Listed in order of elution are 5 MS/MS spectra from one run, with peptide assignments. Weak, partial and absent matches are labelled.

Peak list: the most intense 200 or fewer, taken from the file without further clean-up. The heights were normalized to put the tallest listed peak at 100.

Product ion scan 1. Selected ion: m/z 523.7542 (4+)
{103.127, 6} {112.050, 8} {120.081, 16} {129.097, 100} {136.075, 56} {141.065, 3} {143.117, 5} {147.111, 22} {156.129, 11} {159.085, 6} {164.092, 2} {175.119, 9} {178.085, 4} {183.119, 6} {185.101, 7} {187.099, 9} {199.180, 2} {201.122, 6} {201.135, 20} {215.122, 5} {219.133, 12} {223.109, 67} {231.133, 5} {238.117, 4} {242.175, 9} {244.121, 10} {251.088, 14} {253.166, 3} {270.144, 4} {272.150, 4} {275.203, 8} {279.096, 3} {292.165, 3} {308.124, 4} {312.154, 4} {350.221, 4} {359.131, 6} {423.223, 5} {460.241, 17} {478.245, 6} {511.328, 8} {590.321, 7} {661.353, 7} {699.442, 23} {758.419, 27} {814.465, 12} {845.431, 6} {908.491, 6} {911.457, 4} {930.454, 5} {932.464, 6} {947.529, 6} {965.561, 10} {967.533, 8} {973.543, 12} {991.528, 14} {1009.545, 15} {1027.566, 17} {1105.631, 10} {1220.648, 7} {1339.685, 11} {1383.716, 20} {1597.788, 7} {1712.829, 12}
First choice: SYGADDVYDYKDPDVIKK picked at isotope +1 - firm
Modified residues: none
Molecular formula: C94H139N21O33
Peaks accounted for: 147.11 y1, 275.20 y2, 699.44 y6, 350.22 y6 2+, 814.47 y7, 1105.63 y9, 1220.65 y10, 1383.72 y11, 1597.79 y13, 1712.83 y14, 308.12 b3, 223.11 a2, 312.15 internal PDV, 136.08 immonium Y

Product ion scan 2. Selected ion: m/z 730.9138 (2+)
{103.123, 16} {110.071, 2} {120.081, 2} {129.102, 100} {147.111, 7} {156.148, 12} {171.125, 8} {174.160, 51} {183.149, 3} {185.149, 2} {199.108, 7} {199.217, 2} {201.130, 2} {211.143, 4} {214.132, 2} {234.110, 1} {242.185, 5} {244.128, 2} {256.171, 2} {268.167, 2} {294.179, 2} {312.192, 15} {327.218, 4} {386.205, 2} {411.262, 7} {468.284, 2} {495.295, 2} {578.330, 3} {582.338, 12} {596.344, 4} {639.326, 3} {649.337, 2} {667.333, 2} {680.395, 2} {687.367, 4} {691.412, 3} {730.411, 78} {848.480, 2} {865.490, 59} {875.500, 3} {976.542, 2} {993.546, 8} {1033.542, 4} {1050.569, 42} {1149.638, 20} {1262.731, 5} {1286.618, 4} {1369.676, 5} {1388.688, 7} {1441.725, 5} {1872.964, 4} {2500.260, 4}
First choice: TPIRFAQTQALSK - fair
Peaks accounted for: 147.11 y1, 993.55 y9, 1149.64 y10, 1262.73 y11, 680.40 y12 2+, 199.11 b2, 312.19 b3, 468.28 b4, 129.10 y1-H2O, 294.18 b3-H2O, 649.34 b12-NH3 2+, 120.08 immonium F

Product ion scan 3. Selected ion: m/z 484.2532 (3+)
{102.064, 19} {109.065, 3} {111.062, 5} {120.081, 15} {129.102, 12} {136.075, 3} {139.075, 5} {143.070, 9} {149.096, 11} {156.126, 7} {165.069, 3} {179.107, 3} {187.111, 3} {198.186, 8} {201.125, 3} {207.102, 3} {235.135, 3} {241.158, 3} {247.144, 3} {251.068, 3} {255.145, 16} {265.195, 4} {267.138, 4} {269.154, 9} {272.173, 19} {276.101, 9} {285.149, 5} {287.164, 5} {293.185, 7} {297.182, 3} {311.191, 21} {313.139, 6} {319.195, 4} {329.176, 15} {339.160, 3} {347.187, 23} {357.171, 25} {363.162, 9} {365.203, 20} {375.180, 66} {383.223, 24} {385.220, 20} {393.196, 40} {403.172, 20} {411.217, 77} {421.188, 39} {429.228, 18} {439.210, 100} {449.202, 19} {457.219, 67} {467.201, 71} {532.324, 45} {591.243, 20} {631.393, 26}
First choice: M(+15.99)QSLDVEVFLPR picked at isotope +1 - tentative
Peaks accounted for: 272.17 y2, 532.32 y4, 631.39 y5, 276.10 b2, 591.24 b5, 255.15 y2-NH3, 120.08 immonium F

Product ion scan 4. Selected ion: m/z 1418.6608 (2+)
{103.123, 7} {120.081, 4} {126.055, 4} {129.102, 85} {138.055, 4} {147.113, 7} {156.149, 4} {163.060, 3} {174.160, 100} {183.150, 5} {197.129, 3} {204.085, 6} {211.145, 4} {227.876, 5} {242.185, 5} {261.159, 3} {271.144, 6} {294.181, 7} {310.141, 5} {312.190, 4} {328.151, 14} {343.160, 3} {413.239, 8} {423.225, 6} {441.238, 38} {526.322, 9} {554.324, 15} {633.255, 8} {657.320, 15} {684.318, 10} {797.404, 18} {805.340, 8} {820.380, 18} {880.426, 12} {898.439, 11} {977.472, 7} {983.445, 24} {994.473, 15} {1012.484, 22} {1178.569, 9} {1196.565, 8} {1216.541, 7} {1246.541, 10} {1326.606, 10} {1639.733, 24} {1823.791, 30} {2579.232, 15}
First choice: IPTEIQDTNPSPSEDLDYYSEFFK picked at isotope +1 - good
Modified residues: none
Molecular formula: C128H183N27O46
Peaks accounted for: 147.11 y1, 294.18 y2, 657.32 y5, 820.38 y6, 983.45 y7, 1326.61 y10, 1639.73 y13, 1823.79 y15, 211.15 b2, 312.19 b3, 441.24 b4, 554.32 b5, 797.40 b7, 898.44 b8, 1012.48 b9, 1196.57 b11, 129.10 y1-H2O, 423.23 b4-H2O, 880.43 b8-H2O, 994.47 b9-H2O, 1178.57 b11-H2O, 183.15 a2, 413.24 a4, 526.32 a5, 310.14 internal PTE-H2O, 328.15 internal PTE, 684.32 internal PTEIQD, 120.08 immonium F

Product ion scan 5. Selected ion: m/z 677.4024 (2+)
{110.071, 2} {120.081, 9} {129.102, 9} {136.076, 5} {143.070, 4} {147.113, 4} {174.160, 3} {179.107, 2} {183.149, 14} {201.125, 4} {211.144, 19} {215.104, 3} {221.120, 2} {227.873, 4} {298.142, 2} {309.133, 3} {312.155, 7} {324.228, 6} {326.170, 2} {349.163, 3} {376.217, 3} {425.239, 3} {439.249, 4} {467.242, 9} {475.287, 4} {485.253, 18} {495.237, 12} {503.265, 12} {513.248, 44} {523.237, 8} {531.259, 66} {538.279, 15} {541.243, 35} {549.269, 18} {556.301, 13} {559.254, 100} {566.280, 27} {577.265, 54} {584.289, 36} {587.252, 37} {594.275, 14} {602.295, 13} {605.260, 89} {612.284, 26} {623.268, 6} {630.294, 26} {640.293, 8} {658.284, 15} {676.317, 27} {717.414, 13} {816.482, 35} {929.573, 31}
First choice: VDPLIVELVTGAK - good
Modified residues: none
Molecular formula: C62H108N14O19
Mass error: -0.9 ppm
Peaks accounted for: 147.11 y1, 376.22 y4, 475.29 y5, 717.41 y7, 816.48 y8, 929.57 y9, 215.10 b2, 312.16 b3, 425.24 b4, 129.10 y1-H2O, 201.13 y2-NH3

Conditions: The proteins underwent trypsin digestion.